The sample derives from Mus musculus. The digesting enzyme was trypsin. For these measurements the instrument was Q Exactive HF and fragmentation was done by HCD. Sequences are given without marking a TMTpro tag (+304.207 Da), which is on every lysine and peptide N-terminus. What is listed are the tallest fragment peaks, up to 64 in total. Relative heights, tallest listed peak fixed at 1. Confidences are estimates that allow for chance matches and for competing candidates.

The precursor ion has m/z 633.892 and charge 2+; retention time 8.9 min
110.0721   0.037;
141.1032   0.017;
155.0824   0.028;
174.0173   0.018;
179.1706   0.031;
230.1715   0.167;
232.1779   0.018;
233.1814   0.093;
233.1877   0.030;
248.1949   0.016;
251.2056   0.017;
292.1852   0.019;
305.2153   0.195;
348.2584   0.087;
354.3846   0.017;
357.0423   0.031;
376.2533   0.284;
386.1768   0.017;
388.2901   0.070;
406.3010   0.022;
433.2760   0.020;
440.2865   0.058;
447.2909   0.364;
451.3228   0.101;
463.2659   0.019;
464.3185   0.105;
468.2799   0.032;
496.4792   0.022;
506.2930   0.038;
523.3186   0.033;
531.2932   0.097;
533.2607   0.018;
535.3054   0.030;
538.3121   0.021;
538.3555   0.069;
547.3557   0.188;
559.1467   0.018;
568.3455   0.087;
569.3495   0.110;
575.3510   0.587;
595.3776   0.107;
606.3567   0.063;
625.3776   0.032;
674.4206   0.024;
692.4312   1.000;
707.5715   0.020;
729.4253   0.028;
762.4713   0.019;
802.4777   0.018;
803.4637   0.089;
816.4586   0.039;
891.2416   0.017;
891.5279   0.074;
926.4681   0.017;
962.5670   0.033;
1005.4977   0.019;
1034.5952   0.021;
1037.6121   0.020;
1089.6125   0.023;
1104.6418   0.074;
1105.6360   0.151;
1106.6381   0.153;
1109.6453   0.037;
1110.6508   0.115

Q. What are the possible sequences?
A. AAQPGSK 99%

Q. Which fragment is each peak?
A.
155.0824  internal PG
305.2153  tag ion
348.2584  a1
376.2533  b1
447.2909  b2
451.3228  y1
538.3555  y2
547.3557  a3
575.3510  b3
595.3776  y3
625.3776  p-NH3++
674.4206  y4-H2O
692.4312  y4
729.4253  b5
802.4777  y5-H2O
803.4637  y5-NH3
816.4586  b6
891.5279  y6

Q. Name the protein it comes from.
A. CXXC-type zinc finger protein 1 (Cxxc1, Q9CWW7), residues 387 to 393.

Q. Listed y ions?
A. y1, y2, y3, y4 and y6.

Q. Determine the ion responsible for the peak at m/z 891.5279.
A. The ion y6 gives the peak at m/z 891.5279; it corresponds to the last 6 residues (AQPGSK), charge 1+.